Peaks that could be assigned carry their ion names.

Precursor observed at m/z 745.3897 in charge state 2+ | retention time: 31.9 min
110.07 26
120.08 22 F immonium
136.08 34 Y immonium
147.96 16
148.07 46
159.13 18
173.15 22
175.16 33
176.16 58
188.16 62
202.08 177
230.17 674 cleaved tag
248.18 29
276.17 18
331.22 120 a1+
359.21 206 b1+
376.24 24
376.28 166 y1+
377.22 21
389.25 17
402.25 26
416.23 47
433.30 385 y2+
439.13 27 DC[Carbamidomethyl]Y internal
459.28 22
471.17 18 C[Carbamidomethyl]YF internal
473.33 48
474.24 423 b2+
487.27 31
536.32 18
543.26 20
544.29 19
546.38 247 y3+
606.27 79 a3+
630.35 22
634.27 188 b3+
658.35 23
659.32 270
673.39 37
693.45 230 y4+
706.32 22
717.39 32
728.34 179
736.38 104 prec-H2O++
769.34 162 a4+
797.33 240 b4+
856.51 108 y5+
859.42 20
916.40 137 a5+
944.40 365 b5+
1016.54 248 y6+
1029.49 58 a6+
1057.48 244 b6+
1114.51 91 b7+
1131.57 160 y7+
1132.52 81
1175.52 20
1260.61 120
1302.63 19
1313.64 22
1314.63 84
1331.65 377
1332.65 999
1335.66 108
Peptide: [TMT6plex]-EDC[Carbamidomethyl]YFLGK[TMT6plex] 0.99
Modified residues: a TMT 6/10/11-plex tag on the N-terminus, carbamidomethylation on C3 and a TMT 6/10/11-plex tag on K8
Molecular formula: C62[13C]8H106N12[15N]2O19S
Precursor error: -2.7 ppm
Share of listed intensity explained: 59%
Bond coverage: 7 of 7
Order taken from the database: none

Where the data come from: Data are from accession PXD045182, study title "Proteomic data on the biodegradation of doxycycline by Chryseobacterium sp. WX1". In terms of species, the sample is from Chryseobacterium sp. P567. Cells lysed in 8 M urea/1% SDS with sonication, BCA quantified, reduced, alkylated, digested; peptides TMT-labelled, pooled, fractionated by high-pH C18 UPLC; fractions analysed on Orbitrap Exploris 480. Recorded for this sample: strain: WX1; material: cells; time: 24 h; medium: doxycycline degradation medium. Enzyme used for proteolysis: trypsin. For these measurements the instrument was Orbitrap Exploris 480 and fragmentation was done by HCD.